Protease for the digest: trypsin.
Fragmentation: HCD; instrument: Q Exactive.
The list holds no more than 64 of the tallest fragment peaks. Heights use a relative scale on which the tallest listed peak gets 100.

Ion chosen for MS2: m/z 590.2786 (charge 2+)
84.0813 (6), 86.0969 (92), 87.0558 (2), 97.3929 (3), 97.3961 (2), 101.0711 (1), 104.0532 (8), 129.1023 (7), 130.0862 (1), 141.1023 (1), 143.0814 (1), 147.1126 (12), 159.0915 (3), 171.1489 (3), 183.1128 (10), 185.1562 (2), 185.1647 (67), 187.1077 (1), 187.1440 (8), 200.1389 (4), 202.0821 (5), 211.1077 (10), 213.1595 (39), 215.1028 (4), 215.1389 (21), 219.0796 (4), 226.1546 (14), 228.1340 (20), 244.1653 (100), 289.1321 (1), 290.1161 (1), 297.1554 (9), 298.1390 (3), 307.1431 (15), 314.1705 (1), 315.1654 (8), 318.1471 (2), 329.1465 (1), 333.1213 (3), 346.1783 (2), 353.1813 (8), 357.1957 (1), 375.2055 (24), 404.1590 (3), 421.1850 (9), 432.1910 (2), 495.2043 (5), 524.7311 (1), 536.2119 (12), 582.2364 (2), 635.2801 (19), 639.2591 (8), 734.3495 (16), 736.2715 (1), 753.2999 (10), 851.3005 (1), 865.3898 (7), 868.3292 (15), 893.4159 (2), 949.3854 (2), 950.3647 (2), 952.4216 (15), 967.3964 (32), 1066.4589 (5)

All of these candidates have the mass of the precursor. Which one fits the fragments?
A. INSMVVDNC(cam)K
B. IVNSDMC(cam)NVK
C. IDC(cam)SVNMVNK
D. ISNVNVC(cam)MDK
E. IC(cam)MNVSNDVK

(A)
Matching b and y ions: 12 for A, 4 for B, 2 for C, 4 for D and 2 for E.

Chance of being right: 99%
Annotated peaks: Imm-K-NH3 84.0813, Imm-L/I 86.0969, Imm-N 87.0558, Imm-M 104.0532, y1-H2O 129.1023, y1-NH3 130.0862, y1 147.1126, a2 200.1389, b2-NH3 211.1077, b2 228.1340, y2-H2O 289.1321, y2-NH3 290.1161, b3-H2O 297.1554, b3-NH3 298.1390, y2 307.1431, internal-VVD 314.1705, b3 315.1654, y5²⁺ 318.1471, internal-VDN 329.1465, internal-NSM 333.1213, y3-NH3 404.1590, y3 421.1850, internal-NSMV 432.1910, y9-H2O²⁺ 524.7311, y4 536.2119, y5 635.2801, y6 734.3495, y7 865.3898, y8 952.4216, y9 1066.4589